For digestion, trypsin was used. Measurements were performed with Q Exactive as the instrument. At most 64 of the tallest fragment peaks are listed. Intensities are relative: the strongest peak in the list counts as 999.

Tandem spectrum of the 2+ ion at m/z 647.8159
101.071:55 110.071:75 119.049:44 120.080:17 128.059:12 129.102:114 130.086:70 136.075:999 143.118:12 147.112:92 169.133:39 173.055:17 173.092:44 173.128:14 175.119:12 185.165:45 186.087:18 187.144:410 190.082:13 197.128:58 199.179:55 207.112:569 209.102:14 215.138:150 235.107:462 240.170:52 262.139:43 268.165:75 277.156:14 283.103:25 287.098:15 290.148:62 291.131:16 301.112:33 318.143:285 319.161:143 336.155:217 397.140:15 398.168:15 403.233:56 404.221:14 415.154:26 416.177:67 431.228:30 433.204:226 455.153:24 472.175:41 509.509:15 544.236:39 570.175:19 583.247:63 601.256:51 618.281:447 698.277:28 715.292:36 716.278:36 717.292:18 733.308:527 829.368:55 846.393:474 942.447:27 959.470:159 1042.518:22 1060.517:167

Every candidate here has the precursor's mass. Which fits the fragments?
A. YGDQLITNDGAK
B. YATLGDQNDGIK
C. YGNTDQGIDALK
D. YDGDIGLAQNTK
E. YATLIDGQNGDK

Candidate E. Ion matches (b and y): 1 for A, 6 for B, 1 for C, 1 for D and 11 for E.

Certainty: 0.99
Fragment matches: y1 (147.112), y2 (262.139), y3 (319.161), y4 (433.204), y6 (618.281), y7 (733.308), y8 (846.393), y9 (959.470), y10 (1060.517), b2 (235.107), b3 (336.155), y1-H2O (129.102), y1-NH3 (130.086), y4-NH3 (416.177), y5-NH3 (544.236), y6-NH3 (601.256), y7-H2O (715.292), y7-NH3 (716.278), y8-NH3 (829.368), y9-NH3 (942.447), y10-H2O (1042.518), b3-H2O (318.143), b4-H2O (431.228), a2 (207.112), int DG (173.055), int AT (173.092), int GQ (186.087), int TL-CO (187.144), int TL-H2O (197.128), int TL (215.138), int NGD (287.098), int DGQ (301.112), int DGQN (415.154), Q immonium (101.071), Y immonium (136.075)